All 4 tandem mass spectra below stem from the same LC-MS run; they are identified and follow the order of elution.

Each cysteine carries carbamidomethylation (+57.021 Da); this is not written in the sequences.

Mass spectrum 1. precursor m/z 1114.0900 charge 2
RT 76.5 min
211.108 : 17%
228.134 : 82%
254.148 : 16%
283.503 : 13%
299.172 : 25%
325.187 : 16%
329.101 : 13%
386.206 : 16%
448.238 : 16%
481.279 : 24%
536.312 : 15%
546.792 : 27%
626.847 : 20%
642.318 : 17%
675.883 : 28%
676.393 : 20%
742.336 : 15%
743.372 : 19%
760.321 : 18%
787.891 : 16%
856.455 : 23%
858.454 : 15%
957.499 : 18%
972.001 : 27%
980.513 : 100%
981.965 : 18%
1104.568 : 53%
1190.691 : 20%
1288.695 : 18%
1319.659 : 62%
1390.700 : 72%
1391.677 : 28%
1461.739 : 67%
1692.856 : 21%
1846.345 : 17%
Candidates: {"(+42.01)-PKVQASLAANTFTITGHAETK": 0.98}
Interpreted peaks: 448.238 -> y4, 642.318 -> y6, 743.372 -> y7, 856.455 -> y8, 957.499 -> y9, 1104.568 -> y10, 1319.659 -> y12, 1390.700 -> y13, 1461.739 -> y14, 980.513 -> y19++, 972.001 -> y19-NH3++, 626.847 -> b12-H2O++, 228.134 -> VQ internal, 299.172 -> VQA internal, 386.206 -> VQAS internal

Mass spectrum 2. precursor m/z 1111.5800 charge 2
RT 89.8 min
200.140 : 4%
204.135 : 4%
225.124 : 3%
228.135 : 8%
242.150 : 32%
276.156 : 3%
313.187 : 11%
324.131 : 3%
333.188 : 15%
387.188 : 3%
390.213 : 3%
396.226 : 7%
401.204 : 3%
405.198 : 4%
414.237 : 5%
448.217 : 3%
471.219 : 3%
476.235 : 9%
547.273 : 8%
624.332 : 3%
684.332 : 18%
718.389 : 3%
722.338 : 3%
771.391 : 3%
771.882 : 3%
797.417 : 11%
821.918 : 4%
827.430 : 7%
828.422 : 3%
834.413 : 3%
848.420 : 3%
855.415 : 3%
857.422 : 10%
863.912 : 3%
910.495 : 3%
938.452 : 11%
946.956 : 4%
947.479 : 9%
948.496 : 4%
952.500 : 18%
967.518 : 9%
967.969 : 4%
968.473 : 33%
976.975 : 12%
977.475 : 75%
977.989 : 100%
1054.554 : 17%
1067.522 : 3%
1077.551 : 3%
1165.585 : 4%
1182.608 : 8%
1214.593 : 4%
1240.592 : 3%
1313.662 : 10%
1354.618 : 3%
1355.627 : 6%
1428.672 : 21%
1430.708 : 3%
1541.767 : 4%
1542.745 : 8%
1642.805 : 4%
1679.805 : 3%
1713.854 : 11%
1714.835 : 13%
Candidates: {"(+42.01)-PKLQATLDMQSGIIHAAEEK": 0.98}
Interpreted peaks: 276.156 -> y2, 405.198 -> y3, 476.235 -> y4, 547.273 -> y5, 684.332 -> y6, 797.417 -> y7, 910.495 -> y8, 967.518 -> y9, 1054.554 -> y10, 1182.608 -> y11, 1313.662 -> y12, 1428.672 -> y13, 1541.767 -> y14, 771.391 -> y14++, 1642.805 -> y15, 821.918 -> y15++, 1713.854 -> y16, 857.422 -> y16++, 977.989 -> y18++, 387.188 -> y3-H2O, 1165.585 -> y11-NH3, 848.420 -> y16-H2O++, 242.150 -> LQ internal, 313.187 -> LQA internal, 401.204 -> ATLD internal, 414.237 -> LQAT internal

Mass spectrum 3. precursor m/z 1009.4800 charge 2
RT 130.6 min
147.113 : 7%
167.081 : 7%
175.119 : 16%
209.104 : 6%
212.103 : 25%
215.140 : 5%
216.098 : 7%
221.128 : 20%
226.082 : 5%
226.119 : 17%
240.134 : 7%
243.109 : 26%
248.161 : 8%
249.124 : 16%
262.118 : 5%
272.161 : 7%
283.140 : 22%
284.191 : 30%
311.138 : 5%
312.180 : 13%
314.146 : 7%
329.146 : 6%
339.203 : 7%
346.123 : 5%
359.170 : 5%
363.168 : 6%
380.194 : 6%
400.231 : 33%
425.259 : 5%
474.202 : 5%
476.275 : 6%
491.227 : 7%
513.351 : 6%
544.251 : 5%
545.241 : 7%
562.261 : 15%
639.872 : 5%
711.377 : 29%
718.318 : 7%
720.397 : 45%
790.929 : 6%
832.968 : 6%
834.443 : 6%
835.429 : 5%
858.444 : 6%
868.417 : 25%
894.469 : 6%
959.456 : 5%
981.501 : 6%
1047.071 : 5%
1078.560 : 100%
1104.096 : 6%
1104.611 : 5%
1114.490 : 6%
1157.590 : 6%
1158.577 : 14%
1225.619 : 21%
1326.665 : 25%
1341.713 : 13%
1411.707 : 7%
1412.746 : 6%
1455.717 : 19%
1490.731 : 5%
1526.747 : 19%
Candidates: {"TFNQAETFPFNPFDLTK isolated at M+1": 0.90}
Interpreted peaks: 147.113 -> y1, 248.161 -> y2, 476.275 -> y4, 720.397 -> y6, 834.443 -> y7, 981.501 -> y8, 1078.560 -> y9, 1225.619 -> y10, 1326.665 -> y11, 1455.717 -> y12, 1526.747 -> y13, 249.124 -> b2, 363.168 -> b3, 491.227 -> b4, 562.261 -> b5, 474.202 -> b4-NH3, 544.251 -> b5-H2O, 545.241 -> b5-NH3, 221.128 -> a2, 212.103 -> NP internal, 215.140 -> LT internal, 243.109 -> NQ internal, 262.118 -> FN internal, 311.138 -> QAE-H2O internal, 314.146 -> NQA internal, 329.146 -> QAE internal, 359.170 -> PFN internal, 718.318 -> PFNPFD internal

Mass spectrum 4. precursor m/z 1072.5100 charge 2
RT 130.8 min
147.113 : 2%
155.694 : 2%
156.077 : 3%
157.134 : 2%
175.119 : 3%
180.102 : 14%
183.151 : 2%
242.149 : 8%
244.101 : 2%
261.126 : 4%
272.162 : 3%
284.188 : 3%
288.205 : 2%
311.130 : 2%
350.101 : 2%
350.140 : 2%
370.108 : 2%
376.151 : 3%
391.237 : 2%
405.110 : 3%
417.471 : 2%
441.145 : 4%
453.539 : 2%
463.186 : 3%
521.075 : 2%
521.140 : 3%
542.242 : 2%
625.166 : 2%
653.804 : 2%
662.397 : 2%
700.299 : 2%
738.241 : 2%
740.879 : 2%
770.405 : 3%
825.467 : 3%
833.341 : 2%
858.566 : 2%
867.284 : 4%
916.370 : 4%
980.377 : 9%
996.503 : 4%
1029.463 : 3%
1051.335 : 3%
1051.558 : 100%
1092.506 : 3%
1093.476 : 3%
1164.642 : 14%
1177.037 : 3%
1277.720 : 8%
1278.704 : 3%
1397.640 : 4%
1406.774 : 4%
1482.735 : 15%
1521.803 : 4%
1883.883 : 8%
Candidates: {"IM(+15.99)DSCDELIPEYLNFIR": 0.99}
Interpreted peaks: 175.119 -> y1, 288.205 -> y2, 662.397 -> y5, 825.467 -> y6, 1051.558 -> y8, 1164.642 -> y9, 1277.720 -> y10, 1406.774 -> y11, 1521.803 -> y12, 1883.883 -> y15, 261.126 -> b2, 376.151 -> b3, 463.186 -> b4, 738.241 -> b6, 867.284 -> b7, 980.377 -> b8, 916.370 -> b8-CH4SO, 1029.463 -> b9-CH4SO, 350.101 -> M(+15.99)DS internal, 405.110 -> CDE internal

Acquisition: Organism: Homo sapiens. Cultured erythroid cells from cord blood progenitors sampled over days of differentiation; protein digestion with strong cation exchange fractionation into 4 fractions; LC-MS/MS on Q Exactive, label-free quantification. The sample: material: cord blood-derived erythroid cells; fraction: SCX fraction 3; method: Q Exactive, label-free. The fragments were produced by HCD.